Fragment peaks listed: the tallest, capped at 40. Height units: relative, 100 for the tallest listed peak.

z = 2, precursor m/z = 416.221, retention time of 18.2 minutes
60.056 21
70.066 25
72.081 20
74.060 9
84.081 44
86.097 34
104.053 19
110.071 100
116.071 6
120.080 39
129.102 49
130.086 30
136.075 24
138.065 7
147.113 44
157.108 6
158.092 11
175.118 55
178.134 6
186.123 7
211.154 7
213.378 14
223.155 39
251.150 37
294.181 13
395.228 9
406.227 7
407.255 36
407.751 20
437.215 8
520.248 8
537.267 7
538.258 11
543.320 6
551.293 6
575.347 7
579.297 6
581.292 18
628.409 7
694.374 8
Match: HLGETFK
Conf.: confident
Other possibilities: nothing close
PTMs: none | Molecular formula: C38H58N10O11 | Matched intensity: 60% | Bond coverage: 5 of 6 | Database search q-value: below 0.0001 | Precursor neutral mass: 830.427 Da | Residues whose order the peaks leave open: G3-E4
Peak identities: {"110.071": "H immonium", "129.102": "y1-H2O", "147.113": "y1", "84.081": "K-NH3 immonium", "120.080": "F immonium", "223.155": "a2", "251.150": "b2", "86.097": "L/I immonium", "130.086": "y1-NH3", "581.292": "y5", "294.181": "y2", "538.258": "b5", "395.228": "y3", "74.060": "T immonium", "520.248": "b5-H2O", "694.374": "y6", "437.215": "b4"}

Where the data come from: The origin of the sample is Maribacter sp. MAR_2009_72. The sample: strain: MAR_2009_72 (DSM 29384); material: cells; medium: HaHa_100V with 0.3 g/L casamino acids; treatment: galactose; dose: 2 g/L; time: harvest at OD600 0.25. Digestion enzyme: trypsin. The spectra come from Q Exactive HF, and fragmentation was by HCD.